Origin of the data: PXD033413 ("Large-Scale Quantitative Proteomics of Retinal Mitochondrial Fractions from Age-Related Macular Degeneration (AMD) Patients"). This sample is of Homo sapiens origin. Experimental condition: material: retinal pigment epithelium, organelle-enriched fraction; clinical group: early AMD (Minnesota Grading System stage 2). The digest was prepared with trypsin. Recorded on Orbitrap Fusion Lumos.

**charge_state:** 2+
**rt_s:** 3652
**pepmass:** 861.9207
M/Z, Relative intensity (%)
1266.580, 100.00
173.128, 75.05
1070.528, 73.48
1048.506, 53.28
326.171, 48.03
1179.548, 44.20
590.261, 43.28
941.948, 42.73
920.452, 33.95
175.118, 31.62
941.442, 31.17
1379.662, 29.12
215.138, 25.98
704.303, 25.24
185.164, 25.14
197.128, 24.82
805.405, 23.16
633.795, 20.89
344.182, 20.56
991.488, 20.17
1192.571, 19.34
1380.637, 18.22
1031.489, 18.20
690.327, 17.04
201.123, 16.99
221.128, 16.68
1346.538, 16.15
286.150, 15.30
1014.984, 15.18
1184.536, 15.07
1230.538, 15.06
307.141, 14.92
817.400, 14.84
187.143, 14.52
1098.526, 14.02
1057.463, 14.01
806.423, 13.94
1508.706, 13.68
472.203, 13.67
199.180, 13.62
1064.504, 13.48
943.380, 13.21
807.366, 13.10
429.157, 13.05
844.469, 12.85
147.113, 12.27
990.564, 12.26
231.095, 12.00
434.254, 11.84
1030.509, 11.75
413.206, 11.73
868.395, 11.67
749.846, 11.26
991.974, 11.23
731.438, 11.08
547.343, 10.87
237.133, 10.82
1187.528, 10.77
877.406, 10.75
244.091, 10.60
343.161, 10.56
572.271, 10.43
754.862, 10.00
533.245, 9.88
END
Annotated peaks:
| m/z | ion |
|---|---|
| 175.118 | y1 |
| 187.143 | a2 |
| 197.128 | b2-H2O |
| 215.138 | b2 |
| 326.171 | b3-H2O |
| 344.182 | b3 |
| 434.254 | y3 |
| 547.343 | y4 |
| 633.795 | y10²⁺ |
| 690.327 | y11²⁺ |
| 754.862 | y12²⁺ |
| 920.452 | y7 |
| 1030.509 | y8-H2O |
| 1031.489 | y8-NH3 |
| 1048.506 | y8 |
| 1179.548 | y9 |
| 1266.580 | y10 |
| 1379.662 | y11 |
| 1508.706 | y12 |
ID: LTELSMQDEELMKR
Confidence: confident
Lower-ranked matches: n/a
Chemical formula: C71H123N19O26S2 | Explained intensity: 39% | Cleavages seen: 9 of 13 | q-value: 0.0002 | Residues whose order the peaks leave open: L1-T2, D8-E10, M12-K13